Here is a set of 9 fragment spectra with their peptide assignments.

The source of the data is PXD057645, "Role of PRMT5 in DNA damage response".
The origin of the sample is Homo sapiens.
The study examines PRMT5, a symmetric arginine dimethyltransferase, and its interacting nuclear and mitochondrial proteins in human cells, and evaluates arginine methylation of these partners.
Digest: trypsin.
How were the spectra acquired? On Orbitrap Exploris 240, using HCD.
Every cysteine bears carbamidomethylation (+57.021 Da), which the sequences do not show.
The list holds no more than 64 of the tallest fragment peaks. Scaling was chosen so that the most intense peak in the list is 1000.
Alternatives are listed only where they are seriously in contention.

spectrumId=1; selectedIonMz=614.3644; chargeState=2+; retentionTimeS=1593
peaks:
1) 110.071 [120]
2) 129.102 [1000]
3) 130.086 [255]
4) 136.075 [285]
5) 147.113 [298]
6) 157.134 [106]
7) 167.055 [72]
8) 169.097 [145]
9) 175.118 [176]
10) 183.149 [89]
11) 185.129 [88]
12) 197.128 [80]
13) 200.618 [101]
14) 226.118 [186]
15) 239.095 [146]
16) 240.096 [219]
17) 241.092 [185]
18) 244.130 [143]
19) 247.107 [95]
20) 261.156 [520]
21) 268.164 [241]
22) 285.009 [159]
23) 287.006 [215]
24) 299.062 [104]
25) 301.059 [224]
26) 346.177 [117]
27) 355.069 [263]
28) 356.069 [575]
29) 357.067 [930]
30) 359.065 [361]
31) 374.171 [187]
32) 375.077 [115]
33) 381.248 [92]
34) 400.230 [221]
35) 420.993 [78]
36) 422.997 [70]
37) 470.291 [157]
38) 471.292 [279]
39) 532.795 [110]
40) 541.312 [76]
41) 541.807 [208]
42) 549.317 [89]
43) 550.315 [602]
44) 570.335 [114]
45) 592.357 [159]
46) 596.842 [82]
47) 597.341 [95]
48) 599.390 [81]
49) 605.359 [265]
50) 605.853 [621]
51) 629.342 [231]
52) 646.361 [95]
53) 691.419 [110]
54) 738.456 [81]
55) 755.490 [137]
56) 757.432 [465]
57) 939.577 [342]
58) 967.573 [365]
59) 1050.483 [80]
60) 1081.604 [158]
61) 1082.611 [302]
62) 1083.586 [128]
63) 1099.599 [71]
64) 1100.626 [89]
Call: [-17.0265]-QYVVRKPLNK
Match confidence: almost certain
Theoretical neutral mass: 1226.7135 Da; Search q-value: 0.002
What each peak is: 129.102 (y1-H2O); 130.086 (y1-NH3); 136.075 (immonium Y); 147.113 (y1); 244.130 (y2-NH3); 247.107 (a2); 261.156 (y2); 346.177 (a3); 374.171 (b3); 471.292 (y4); 532.795 (b9-NH3++); 541.312 (b9++); 599.390 (y5); 605.359 (precursor-H2O++); 605.853 (precursor-NH3++); 629.342 (b5); 738.456 (y6-NH3); 755.490 (y6); 757.432 (b6); 939.577 (a8); 967.573 (b8); 1081.604 (b9)

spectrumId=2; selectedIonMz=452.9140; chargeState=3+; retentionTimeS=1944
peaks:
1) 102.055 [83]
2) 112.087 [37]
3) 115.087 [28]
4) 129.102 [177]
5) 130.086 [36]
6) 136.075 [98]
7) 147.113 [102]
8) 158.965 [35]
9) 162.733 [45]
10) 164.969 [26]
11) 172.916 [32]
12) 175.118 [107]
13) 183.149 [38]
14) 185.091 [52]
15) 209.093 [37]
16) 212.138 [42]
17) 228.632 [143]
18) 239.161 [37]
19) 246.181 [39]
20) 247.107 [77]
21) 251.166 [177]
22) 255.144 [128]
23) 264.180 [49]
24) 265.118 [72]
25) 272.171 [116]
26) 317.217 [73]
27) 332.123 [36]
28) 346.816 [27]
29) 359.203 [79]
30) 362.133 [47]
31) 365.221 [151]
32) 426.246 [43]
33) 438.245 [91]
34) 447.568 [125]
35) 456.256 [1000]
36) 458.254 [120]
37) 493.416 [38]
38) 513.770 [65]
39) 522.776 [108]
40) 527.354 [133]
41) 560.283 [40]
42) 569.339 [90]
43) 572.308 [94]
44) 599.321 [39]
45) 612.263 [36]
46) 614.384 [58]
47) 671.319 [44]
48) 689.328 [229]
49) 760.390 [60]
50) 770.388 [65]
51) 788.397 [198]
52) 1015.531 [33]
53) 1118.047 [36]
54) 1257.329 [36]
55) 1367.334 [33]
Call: KTQMAEVLPSPR
Match confidence: almost certain
Theoretical neutral mass: 1355.7231 Da; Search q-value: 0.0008
What each peak is: 102.055 (immonium E); 112.087 (immonium R-NH3); 175.118 (y1); 185.091 (int. PS); 212.138 (b2-H2O); 228.632 (y4++); 255.144 (y2-NH3); 272.171 (y2); 359.203 (y3); 438.245 (y4-H2O); 456.256 (y4); 560.283 (b5); 569.339 (y5); 671.319 (b6-H2O); 689.328 (b6); 770.388 (b7-H2O); 788.397 (b7)

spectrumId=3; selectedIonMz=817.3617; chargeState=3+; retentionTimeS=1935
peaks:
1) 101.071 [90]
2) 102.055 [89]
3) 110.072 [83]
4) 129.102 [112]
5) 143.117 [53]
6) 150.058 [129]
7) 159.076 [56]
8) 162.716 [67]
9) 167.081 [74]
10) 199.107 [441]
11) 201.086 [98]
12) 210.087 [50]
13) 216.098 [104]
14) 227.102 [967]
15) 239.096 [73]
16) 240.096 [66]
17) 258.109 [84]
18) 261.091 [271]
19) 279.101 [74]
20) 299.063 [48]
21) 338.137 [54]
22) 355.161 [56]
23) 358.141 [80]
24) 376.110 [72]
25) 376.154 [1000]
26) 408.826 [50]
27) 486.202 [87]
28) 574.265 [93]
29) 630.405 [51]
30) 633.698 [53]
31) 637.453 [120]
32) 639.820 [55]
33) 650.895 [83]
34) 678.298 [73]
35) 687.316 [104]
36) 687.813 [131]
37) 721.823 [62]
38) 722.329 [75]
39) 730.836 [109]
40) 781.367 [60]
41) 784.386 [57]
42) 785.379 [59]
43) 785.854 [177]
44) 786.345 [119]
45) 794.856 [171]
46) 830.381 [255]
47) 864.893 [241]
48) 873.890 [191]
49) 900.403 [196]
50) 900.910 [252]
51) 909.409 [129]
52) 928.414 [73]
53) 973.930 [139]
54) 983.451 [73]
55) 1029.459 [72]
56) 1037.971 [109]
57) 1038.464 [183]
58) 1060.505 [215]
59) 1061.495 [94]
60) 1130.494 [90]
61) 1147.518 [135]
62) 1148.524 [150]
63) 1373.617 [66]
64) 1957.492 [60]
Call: TNFHQRFESPESQASAEQPEM
Match confidence: almost certain
Theoretical neutral mass: 2449.0605 Da; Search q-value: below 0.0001
What each peak is: 101.071 (immonium Q); 102.055 (immonium E); 110.072 (immonium H); 150.058 (y1); 159.076 (int. AS); 199.107 (int. PE-CO); 201.086 (int. AE); 216.098 (b2); 227.102 (int. PE); 240.096 (int. EQ-H2O); 258.109 (int. EQ); 261.091 (y2-H2O); 279.101 (y2); 355.161 (int. EQP); 358.141 (y3-H2O); 376.154 (y3); 486.202 (y4-H2O); 574.265 (b9++); 678.298 (b11-H2O++); 687.316 (b11++); 687.813 (b11++ isotope); 721.823 (b12-H2O++); 722.329 (b12-NH3++); 730.836 (b12++); 784.386 (b6); 785.854 (b13-H2O++); 786.345 (b13-NH3++); 794.856 (b13++); 830.381 (b14++); 864.893 (b15-H2O++); 873.890 (b15++); 900.403 (b16-H2O++); 900.910 (b16-NH3++); 909.409 (b16++); 973.930 (b17++); 1029.459 (b18-NH3++); 1037.971 (b18++); 1038.464 (b18++ isotope); 1060.505 (b8); 1130.494 (b9-NH3); 1147.518 (b9); 1148.524 (b9 isotope); 1373.617 (b11)

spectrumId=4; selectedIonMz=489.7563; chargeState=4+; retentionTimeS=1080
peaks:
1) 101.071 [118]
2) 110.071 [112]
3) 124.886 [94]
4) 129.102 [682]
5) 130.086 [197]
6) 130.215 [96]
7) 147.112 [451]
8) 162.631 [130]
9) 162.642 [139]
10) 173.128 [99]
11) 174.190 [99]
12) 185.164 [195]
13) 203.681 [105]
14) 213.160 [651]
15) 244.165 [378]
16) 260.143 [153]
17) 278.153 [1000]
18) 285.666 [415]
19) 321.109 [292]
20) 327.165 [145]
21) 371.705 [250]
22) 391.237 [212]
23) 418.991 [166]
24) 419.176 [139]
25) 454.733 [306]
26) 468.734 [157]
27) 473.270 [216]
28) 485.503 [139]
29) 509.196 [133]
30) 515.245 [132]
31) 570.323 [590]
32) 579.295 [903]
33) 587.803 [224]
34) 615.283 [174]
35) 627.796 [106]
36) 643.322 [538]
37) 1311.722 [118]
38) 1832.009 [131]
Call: KRRWDQTADQTPGATPK
Match confidence: highly likely
Theoretical neutral mass: 1954.9973 Da; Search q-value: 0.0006
What each peak is: 101.071 (immonium Q); 129.102 (y1-H2O); 130.086 (y1-NH3); 147.112 (y1); 244.165 (y2); 285.666 (y6++); 327.165 (int. QTP); 371.705 (b5++); 473.270 (y5); 485.503 (precursor-NH3++++); 570.323 (y6); 579.295 (b9++); 643.322 (b10++)

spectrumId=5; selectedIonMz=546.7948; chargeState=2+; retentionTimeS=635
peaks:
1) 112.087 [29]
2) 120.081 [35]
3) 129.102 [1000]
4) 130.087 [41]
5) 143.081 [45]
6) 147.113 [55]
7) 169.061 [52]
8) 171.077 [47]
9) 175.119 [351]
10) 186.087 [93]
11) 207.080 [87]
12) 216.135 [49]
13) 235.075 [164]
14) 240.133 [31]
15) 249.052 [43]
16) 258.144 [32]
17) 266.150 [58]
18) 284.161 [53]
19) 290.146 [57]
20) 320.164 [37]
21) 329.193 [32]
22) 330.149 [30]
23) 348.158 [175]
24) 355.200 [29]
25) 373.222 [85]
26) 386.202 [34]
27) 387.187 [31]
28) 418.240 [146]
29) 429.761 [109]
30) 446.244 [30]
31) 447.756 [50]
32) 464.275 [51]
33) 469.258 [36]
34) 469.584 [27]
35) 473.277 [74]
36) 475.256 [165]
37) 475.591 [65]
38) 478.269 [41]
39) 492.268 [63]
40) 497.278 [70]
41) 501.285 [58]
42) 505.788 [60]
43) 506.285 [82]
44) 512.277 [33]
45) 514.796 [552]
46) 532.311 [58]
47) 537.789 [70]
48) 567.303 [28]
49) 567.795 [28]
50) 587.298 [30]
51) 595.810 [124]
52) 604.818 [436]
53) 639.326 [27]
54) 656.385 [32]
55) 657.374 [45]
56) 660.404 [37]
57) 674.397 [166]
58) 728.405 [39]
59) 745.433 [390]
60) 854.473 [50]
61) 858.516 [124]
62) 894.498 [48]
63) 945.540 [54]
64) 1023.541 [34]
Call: M[+15.9949]SLAQKKDR
Match confidence: almost certain
Theoretical neutral mass: 1091.5757 Da; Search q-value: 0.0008
What each peak is: 112.087 (immonium R-NH3); 171.077 (b2-CH4SO); 175.119 (y1); 207.080 (a2); 235.075 (b2); 284.161 (b3-CH4SO); 290.146 (y2); 320.164 (a3); 330.149 (b3-H2O); 348.158 (b3); 355.200 (b4-CH4SO); 373.222 (y6++); 418.240 (y3); 429.761 (y7++); 464.275 (y8-H2O++); 473.277 (y8++); 514.796 (precursor-CH4SO++); 537.789 (precursor-H2O++); 656.385 (y5-H2O); 657.374 (y5-NH3); 674.397 (y5); 728.405 (y6-NH3); 745.433 (y6); 854.473 (b8-CH4SO); 858.516 (y7); 945.540 (y8)

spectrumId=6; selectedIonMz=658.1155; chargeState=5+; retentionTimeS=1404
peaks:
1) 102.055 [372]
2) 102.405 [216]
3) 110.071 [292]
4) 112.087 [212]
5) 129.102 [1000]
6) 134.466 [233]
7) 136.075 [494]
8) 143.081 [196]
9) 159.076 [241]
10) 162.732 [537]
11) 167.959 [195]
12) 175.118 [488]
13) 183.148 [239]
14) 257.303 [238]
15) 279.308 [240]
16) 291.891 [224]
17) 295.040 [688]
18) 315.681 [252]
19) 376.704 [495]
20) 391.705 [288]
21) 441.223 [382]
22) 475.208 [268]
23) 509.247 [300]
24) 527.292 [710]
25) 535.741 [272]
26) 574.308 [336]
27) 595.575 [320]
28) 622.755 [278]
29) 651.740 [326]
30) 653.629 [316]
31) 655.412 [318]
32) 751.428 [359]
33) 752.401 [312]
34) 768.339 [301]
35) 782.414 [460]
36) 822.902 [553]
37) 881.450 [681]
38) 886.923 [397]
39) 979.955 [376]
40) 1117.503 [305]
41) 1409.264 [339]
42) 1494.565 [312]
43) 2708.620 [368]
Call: ARVAEPGAEATSSTGEESGSEHPPAVPMHNKR
Match confidence: highly likely
Theoretical neutral mass: 3285.5433 Da; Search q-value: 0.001
What each peak is: 102.055 (immonium E); 110.071 (immonium H); 112.087 (immonium R-NH3); 175.118 (y1); 376.704 (b8++); 391.705 (y6++); 441.223 (b9++); 527.292 (b5); 653.629 (y18+++); 752.401 (b8); 782.414 (y6); 881.450 (b9); 886.923 (y16++); 979.955 (y18++); 1117.503 (y21++)

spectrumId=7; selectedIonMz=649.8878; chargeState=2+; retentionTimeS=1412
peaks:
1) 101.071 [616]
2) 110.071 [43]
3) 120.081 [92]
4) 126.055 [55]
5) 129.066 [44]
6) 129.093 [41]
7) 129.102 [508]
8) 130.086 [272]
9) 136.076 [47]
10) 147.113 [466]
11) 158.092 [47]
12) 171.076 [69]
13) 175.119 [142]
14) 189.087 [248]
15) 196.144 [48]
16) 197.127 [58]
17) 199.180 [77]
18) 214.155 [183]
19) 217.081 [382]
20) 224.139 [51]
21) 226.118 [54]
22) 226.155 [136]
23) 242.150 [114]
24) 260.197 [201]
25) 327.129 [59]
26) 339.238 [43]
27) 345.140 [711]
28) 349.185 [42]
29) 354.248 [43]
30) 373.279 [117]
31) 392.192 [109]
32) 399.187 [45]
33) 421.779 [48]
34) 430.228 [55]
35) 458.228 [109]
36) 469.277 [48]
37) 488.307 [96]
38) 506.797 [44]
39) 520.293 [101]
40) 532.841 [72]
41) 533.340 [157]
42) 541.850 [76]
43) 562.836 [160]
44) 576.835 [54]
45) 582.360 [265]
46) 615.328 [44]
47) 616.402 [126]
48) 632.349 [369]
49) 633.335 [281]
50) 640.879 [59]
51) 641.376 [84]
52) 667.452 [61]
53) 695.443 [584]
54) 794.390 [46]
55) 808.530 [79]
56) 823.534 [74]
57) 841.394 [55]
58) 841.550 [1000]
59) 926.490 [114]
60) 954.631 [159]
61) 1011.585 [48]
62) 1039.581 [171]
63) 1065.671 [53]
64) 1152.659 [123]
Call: SEQLPKKDIIK
Match confidence: almost certain
Theoretical neutral mass: 1297.7606 Da; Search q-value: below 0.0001
What each peak is: 101.071 (immonium Q); 129.102 (y1-H2O); 130.086 (y1-NH3); 147.113 (y1); 189.087 (a2); 214.155 (int. QL-CO); 217.081 (b2); 226.155 (int. PK); 242.150 (int. QL); 260.197 (y2); 327.129 (b3-H2O); 339.238 (int. LPK); 345.140 (b3); 354.248 (int. PKK); 373.279 (y3); 430.228 (a4); 458.228 (b4); 469.277 (int. PKKD); 488.307 (y4); 520.293 (b9++); 532.841 (y9-H2O++); 533.340 (y9-NH3++); 541.850 (y9++); 576.835 (b10++); 582.360 (int. PKKDI); 616.402 (y5); 640.879 (precursor-H2O++); 641.376 (precursor-NH3++); 695.443 (int. PKKDII); 823.534 (y7-H2O); 841.550 (y7); 926.490 (b8); 954.631 (y8); 1011.585 (a9); 1039.581 (b9); 1065.671 (y9-NH3); 1152.659 (b10)

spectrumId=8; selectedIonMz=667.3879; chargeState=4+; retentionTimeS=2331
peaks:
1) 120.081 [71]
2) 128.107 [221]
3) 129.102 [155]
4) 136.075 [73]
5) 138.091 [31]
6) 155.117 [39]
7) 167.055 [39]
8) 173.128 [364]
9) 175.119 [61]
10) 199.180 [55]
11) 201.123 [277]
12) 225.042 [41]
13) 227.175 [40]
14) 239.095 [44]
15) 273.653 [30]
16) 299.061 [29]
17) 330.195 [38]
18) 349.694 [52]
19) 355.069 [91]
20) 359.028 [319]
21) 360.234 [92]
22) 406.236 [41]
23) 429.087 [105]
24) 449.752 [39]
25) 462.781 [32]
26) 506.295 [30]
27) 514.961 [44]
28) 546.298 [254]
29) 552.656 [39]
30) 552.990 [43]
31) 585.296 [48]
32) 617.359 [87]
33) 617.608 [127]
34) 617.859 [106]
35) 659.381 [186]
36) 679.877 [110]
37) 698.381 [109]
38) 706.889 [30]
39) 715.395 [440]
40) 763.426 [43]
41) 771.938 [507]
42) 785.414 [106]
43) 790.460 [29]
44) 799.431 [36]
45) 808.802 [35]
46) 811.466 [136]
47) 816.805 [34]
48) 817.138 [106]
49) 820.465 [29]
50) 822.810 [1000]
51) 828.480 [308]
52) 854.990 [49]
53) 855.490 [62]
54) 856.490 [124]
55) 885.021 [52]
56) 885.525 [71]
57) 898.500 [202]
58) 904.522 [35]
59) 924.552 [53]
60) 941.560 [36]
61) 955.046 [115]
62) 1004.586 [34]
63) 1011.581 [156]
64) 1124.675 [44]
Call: VTPTRTEIIILATRTQNVLGEKGR
Match confidence: almost certain
Theoretical neutral mass: 2665.5239 Da; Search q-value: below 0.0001
What each peak is: 173.128 (a2); 175.119 (y1); 199.180 (int. II-CO); 201.123 (b2); 227.175 (int. II); 273.653 (y5++); 330.195 (y6++); 360.234 (y3); 449.752 (b8++); 506.295 (b9++); 514.961 (y14+++); 546.298 (y5); 552.656 (y15+++); 552.990 (y15+++ isotope); 585.296 (int. PTRTE); 617.359 (y22++++); 617.608 (y22++++ isotope); 617.859 (y22++++ 2nd isotope); 659.381 (y6); 679.877 (y12++); 698.381 (int. PTRTEI); 706.889 (y13-NH3++); 715.395 (y13++); 763.426 (y14-NH3++); 771.938 (y14++); 785.414 (b7); 790.460 (y21+++); 822.810 (y22+++); 828.480 (y15++); 856.490 (y23+++); 885.021 (y16++); 885.525 (y16++ isotope); 898.500 (b8); 941.560 (y17++); 955.046 (b17++); 1004.586 (b18++); 1011.581 (b9); 1124.675 (b10)

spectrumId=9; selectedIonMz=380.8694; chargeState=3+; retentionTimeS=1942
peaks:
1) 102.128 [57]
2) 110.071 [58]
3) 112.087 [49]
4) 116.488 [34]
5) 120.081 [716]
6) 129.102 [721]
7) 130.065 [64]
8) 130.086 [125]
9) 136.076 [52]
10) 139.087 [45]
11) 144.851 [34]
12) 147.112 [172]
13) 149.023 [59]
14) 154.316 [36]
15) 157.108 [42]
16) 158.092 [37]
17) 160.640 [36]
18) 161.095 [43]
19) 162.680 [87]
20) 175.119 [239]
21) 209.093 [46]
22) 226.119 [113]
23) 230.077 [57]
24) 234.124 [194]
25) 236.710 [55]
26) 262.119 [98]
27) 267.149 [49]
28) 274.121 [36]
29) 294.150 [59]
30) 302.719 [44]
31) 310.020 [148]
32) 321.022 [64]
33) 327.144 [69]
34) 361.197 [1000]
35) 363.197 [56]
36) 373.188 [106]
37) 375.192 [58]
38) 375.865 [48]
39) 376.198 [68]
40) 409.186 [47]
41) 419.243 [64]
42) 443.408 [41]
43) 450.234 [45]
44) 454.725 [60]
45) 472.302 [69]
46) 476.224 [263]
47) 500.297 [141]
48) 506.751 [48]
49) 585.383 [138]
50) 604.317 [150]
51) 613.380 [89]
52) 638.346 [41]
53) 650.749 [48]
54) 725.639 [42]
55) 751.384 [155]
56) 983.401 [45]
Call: KNFFKDWR
Match confidence: almost certain
Theoretical neutral mass: 1139.5876 Da; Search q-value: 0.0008
What each peak is: 112.087 (immonium R-NH3); 120.081 (immonium F); 157.108 (y1-H2O); 158.092 (y1-NH3); 175.119 (y1); 226.119 (b2-NH3); 234.124 (int. NF-CO); 262.119 (int. NF); 294.150 (y4-NH3++); 361.197 (y2); 373.188 (b3-NH3); 375.192 (precursor-NH3+++); 376.198 (y5++); 409.186 (int. NFF); 476.224 (y3); 506.751 (y7++); 604.317 (y4); 751.384 (y5)